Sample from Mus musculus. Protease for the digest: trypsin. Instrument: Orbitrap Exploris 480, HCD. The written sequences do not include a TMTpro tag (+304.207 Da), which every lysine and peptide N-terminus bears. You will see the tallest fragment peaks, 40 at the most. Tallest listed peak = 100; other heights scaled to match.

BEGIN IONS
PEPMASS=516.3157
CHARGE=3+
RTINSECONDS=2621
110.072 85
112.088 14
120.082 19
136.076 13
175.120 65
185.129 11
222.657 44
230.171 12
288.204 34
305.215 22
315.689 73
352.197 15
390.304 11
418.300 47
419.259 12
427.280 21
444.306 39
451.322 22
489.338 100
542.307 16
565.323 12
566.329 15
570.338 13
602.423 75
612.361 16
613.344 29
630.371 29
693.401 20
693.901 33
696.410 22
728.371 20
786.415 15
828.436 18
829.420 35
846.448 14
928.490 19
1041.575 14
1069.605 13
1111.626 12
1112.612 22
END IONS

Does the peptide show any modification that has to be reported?
None to report.

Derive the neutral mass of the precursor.
1545.925 Da, the result of (m/z minus 1.00728) times 3.

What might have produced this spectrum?
LALVTDADRLR, probability 99%

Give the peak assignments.
112.09 -> imm R-NH3; 175.12 -> y(1); 185.13 -> int AL; 222.66 -> y(3)++; 288.20 -> y(2); 305.22 -> intact tag; 315.69 -> y(5)++; 390.30 -> a(1); 418.30 -> b(1); 427.28 -> y(3)-NH3; 444.31 -> y(3); 489.34 -> b(2); 542.31 -> y(4)-NH3; 565.32 -> y(10)++; 602.42 -> b(3); 612.36 -> y(5)-H2O; 613.34 -> y(5)-NH3; 630.37 -> y(5); 728.37 -> y(6)-NH3; 828.44 -> y(7)-H2O; 829.42 -> y(7)-NH3; 846.45 -> y(7); 928.49 -> y(8)-NH3; 1041.58 -> y(9)-NH3; 1111.63 -> y(10)-H2O; 1112.61 -> y(10)-NH3

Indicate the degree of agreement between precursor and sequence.
The calculated m/z equals 516.3127; accordingly, the error equals +5.8 ppm.

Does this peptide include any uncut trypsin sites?
Yes, 1; the enzyme did not cut after R9.

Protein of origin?
Mechanosensitive cation channel TMEM63B (Tmem63b, Q3TWI9), residues 72 to 82.